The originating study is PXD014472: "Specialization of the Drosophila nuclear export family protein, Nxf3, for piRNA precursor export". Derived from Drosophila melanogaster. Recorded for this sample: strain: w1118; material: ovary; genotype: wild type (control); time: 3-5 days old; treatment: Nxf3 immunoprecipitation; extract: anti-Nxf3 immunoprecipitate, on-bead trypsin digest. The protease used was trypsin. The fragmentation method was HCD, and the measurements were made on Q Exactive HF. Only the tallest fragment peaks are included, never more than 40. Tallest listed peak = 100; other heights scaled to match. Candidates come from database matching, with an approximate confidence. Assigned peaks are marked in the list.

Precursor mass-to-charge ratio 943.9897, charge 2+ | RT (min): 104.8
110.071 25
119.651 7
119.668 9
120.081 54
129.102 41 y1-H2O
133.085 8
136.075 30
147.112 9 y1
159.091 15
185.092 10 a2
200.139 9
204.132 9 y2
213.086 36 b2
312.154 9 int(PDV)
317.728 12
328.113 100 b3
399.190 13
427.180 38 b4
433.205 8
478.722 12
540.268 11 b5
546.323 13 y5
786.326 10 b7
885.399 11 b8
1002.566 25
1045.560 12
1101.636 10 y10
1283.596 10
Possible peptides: {"DPDVLDMVIETLTQIGK": 0.99}
Calculated monoisotopic mass: 1885.9707 Da | Error: -3.1 ppm | Cleavages seen: 9 of 16 | Measured neutral mass: 1885.965 Da | Residues whose order the peaks leave open: D1-P2, D6-M7, I9-L12, T13-I15